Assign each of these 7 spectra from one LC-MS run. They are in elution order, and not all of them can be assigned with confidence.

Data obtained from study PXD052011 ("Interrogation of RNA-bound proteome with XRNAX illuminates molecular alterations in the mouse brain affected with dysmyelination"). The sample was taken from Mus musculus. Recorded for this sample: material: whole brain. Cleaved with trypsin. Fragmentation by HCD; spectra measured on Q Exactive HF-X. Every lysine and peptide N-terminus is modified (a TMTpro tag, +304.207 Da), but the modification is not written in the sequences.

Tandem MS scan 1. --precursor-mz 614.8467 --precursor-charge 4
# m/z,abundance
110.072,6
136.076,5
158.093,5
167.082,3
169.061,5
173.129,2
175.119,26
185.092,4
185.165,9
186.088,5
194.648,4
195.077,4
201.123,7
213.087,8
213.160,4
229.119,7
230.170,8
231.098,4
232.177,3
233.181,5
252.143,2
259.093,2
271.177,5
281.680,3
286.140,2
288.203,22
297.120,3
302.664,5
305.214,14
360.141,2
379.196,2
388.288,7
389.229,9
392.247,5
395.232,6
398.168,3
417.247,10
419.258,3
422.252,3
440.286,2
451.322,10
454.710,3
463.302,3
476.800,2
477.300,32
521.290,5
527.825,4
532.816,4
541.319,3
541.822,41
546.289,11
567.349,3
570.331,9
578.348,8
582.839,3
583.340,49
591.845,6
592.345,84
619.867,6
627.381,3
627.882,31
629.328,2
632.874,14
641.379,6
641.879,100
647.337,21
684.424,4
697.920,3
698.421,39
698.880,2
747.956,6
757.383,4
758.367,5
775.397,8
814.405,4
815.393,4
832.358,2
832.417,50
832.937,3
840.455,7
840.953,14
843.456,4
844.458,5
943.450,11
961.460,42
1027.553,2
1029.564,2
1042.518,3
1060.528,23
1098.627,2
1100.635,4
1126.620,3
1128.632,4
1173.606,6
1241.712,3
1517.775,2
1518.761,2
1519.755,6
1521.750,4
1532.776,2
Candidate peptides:
1. SEKETVIVEGQTEEIR at M+1	very high
Ion assignments:
175.119 → y1+ +R
288.203 → y2+ +I
417.247 → y3+ +E
546.289 → y4+ +E
647.337 → y5+ +T
775.397 → y6+ +Q
832.417 → y7+ +G
961.460 → y8+ +E
1060.528 → y9+ +V
1173.606 → y10+ +I
392.247 → b1+ +S
521.290 → b2+ +E
477.300 → b3++ +K
541.822 → b4++ +E
592.345 → b5++ +T
641.879 → b6++ +V
698.421 → b7++ +I
747.956 → b8++ +V
158.093 → y1-NH3+
271.177 → y2-NH3+
629.328 → y5-H2O+
757.383 → y6-H2O+
758.367 → y6-NH3+
379.196 → y6-H2O++
814.405 → y7-H2O+
815.393 → y7-NH3+
943.450 → y8-H2O+
1042.518 → y9-H2O+
532.816 → b4-H2O++
583.340 → b5-H2O++
632.874 → b6-H2O++
173.129 → int TV-CO
185.165 → int VI-CO
186.088 → int GQ
201.123 → int TV
213.087 → int ET-H2O
213.160 → int VI
229.119 → int VE
231.098 → int ET
259.093 → int EE
286.140 → int VEG
360.141 → int TEE
305.214 → cleaved tag

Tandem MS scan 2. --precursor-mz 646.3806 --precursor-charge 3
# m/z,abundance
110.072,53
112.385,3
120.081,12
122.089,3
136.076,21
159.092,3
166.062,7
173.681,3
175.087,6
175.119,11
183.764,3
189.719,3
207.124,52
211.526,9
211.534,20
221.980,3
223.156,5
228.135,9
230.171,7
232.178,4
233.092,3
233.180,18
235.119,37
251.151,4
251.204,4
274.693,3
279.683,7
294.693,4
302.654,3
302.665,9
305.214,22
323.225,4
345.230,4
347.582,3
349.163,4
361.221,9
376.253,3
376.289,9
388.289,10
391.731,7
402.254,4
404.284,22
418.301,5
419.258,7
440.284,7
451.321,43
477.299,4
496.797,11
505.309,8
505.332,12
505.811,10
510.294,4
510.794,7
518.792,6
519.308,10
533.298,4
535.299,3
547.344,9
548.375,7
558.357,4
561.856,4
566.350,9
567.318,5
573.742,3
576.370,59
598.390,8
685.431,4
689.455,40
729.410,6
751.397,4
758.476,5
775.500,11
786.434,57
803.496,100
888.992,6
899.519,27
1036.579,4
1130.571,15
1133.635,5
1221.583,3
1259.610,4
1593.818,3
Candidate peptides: no confident match

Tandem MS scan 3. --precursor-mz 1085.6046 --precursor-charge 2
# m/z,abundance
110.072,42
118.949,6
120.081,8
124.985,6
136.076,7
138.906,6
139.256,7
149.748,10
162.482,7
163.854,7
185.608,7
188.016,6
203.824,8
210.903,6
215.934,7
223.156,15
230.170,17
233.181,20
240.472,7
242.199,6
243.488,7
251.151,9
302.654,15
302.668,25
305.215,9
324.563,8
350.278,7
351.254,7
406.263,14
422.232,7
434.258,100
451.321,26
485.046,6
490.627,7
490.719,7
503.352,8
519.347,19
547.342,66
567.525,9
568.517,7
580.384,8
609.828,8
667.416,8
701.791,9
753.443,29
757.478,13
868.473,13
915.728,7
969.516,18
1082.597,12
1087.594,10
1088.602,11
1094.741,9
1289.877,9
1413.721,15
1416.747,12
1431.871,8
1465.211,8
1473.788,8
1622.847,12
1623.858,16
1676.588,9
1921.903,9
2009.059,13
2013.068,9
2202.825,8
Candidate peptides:
1. ELPITNDITDSSQK at M+1	very high
Ion assignments:
451.321 → y1+ +K
753.443 → y4+ +SSQ
868.473 → y5+ +D
969.516 → y6+ +T
1082.597 → y7+ +I
1622.847 → y12+
434.258 → b1+ +E
547.342 → b2+ +L
757.478 → b4+ +PI
1087.594 → b7+ +TND
1416.747 → b10+ +ITD
406.263 → a1+
519.347 → a2+
305.215 → cleaved tag
1088.602 → b7+ isotope
1623.858 → y12+ isotope

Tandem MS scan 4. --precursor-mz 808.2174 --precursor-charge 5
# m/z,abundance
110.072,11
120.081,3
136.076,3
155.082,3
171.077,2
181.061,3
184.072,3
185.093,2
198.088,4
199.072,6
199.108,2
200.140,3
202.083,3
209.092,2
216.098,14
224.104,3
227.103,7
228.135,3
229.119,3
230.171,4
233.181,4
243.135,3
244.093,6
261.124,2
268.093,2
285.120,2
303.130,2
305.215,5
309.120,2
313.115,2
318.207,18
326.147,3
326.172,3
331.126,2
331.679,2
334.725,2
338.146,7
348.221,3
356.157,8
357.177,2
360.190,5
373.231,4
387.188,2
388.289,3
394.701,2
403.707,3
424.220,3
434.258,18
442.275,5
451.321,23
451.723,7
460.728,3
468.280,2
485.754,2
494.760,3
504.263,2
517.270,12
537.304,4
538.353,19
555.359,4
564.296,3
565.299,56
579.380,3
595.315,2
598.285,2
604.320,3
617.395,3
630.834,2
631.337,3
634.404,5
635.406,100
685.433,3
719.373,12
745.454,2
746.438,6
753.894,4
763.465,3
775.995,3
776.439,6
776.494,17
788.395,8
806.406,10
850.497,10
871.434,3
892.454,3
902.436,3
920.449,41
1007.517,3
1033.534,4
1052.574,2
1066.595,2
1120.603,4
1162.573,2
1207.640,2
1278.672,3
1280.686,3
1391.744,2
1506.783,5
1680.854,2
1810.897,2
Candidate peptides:
1. EMPGSNIESSPEVEERPAVLSALDQSQSQPSK at M+2	moderate
2. EMPGSNIESSPEVEERPAVLSALDQ(+0.98)SQSQPSK at M+1	very low
3. EMPGSNIESSPEVEERPAVLSALDQSQ(+0.98)SQPSK at M+1	very low
Deamidation and a 13C precursor both add about 1 Da.
Ion assignments (top candidate):
451.321 → y1+ +K
538.353 → y2+ +S
635.406 → y3+ +P
318.207 → y3++
763.465 → y4+ +Q
850.497 → y5+ +S
434.258 → b1+ +E
565.299 → b2+ +M
719.373 → b4+ +PG
806.406 → b5+ +S
920.449 → b6+ +N
1033.534 → b7+ +I
1162.573 → b8+ +E
617.395 → y3-H2O+
745.454 → y4-H2O+
746.438 → y4-NH3+
373.231 → y4-H2O++
788.395 → b5-H2O+
902.436 → b6-H2O+
537.304 → a2+
892.454 → a6+
155.082 → int PG
184.072 → int SN-H2O
185.093 → int SP
198.088 → int QS-H2O
199.108 → int PE-CO
200.140 → int NI-CO
202.083 → int SN
209.092 → int PE-H2O
216.098 → int QS
227.103 → int PE
228.135 → int NI
229.119 → int EV
243.135 → int IE
244.093 → int DQ
285.120 → int SQS-H2O
303.130 → int SQS
313.115 → int DQS-H2O
326.172 → int PEV
331.126 → int DQS
356.157 → int PGSN
357.177 → int NIE
387.188 → int SALD
468.280 → int PAVLS
598.285 → int PGSNIE
305.215 → cleaved tag

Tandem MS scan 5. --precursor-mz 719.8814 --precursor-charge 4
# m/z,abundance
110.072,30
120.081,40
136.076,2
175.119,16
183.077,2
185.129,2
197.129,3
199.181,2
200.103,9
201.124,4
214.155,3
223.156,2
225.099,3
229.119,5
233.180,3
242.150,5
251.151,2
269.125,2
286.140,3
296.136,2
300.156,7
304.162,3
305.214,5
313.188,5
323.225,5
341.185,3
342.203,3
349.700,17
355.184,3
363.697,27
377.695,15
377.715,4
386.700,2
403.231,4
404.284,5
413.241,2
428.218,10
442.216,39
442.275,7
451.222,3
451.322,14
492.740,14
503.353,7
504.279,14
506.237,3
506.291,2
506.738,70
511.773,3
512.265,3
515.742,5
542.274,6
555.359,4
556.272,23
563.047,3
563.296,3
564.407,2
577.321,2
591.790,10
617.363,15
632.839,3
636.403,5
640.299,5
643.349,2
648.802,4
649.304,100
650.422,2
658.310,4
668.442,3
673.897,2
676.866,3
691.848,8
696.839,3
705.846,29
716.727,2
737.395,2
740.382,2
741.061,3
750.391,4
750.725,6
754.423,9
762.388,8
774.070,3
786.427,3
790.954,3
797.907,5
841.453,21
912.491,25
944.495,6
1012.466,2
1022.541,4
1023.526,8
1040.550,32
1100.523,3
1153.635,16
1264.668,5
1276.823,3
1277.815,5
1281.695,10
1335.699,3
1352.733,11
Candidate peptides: unassigned

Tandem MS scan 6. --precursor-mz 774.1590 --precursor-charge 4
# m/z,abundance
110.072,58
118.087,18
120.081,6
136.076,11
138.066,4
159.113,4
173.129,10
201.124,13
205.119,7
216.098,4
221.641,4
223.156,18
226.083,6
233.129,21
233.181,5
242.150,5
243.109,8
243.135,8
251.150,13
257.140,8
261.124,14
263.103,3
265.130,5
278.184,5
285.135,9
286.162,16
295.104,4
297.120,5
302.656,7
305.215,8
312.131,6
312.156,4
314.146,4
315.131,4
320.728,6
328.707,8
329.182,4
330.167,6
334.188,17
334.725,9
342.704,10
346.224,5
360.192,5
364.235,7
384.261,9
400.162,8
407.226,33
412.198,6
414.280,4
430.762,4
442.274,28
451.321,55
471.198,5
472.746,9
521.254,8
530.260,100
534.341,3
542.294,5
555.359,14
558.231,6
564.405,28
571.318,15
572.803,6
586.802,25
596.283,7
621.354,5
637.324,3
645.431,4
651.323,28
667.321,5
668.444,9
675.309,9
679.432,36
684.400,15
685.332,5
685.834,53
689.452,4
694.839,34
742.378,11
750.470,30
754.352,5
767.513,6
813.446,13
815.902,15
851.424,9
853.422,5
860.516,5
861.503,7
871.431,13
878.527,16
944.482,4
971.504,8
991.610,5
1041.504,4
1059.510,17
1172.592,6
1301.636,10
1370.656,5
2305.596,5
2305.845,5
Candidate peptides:
1. HELEMDLESLEAANQSLQADLK at M+1	moderate
2. HELEMDLESLEAAN(+0.98)QSLQADLK	very low
Deamidation and a 13C precursor both add about 1 Da.
Ion assignments (top candidate):
451.321 → y1+ +K
564.405 → y2+ +L
679.432 → y3+ +D
750.470 → y4+ +A
878.527 → y5+ +Q
991.610 → y6+ +L
442.274 → b1+ +H
221.641 → b1++
571.318 → b2+ +E
286.162 → b2++
684.400 → b3+ +L
342.704 → b3++
813.446 → b4+ +E
407.226 → b4++
944.482 → b5+ +M
472.746 → b5++
1059.510 → b6+ +D
530.260 → b6++
1172.592 → b7+ +L
586.802 → b7++
1301.636 → b8+ +E
651.323 → b8++
694.839 → b9++ +S
815.902 → b11++ +LE
851.424 → b12++ +A
860.516 → y5-H2O+
861.503 → y5-NH3+
430.762 → y5-H2O++
1041.504 → b6-H2O+
521.254 → b6-H2O++
1370.656 → b9-H2O+
685.834 → b9-H2O++
742.378 → b10-H2O++
414.280 → a1+
173.129 → int SL-CO
201.124 → int SL
216.098 → int QS
242.150 → int LQ
243.109 → int NQ
243.135 → int EL
312.156 → int LES-H2O
314.146 → int ANQ
315.131 → int QAD
329.182 → int QSL
330.167 → int LES
110.072 → imm H
305.215 → cleaved tag

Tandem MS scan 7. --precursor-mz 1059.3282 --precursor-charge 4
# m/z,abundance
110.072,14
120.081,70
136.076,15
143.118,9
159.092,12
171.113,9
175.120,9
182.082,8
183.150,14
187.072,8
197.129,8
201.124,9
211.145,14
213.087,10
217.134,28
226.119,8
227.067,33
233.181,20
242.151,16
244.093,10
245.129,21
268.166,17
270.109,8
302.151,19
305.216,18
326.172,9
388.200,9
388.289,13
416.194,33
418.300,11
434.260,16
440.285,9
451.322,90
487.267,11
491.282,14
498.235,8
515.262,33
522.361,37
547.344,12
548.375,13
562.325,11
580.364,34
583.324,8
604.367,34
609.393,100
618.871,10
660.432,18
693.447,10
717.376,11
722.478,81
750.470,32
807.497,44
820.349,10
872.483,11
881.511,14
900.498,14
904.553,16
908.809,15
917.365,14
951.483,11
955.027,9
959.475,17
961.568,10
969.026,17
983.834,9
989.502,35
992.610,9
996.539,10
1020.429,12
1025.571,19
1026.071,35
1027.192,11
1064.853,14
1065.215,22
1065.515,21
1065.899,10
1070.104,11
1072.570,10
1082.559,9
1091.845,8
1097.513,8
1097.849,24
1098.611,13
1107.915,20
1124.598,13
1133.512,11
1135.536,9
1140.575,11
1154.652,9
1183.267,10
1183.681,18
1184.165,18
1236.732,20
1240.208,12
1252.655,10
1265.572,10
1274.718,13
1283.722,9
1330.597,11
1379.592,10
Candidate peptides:
1. LELFPVELEKDSEGLGISIIGMGAGADMGLEK at M+3	high
Ion assignments:
451.322 → y1+ +K
580.364 → y2+ +E
693.447 → y3+ +L
750.470 → y4+ +G
881.511 → y5+ +M
996.539 → y6+ +D
1124.598 → y8+ +GA
1252.655 → y10+ +GA
418.300 → b1+ +L
547.344 → b2+ +E
660.432 → b3+ +L
807.497 → b4+ +F
904.553 → b5+ +P
961.568 → b11++
1154.652 → b15++
1274.718 → b18-NH3++
244.093 → int GAD
326.172 → int PVE
120.081 → imm F
305.216 → cleaved tag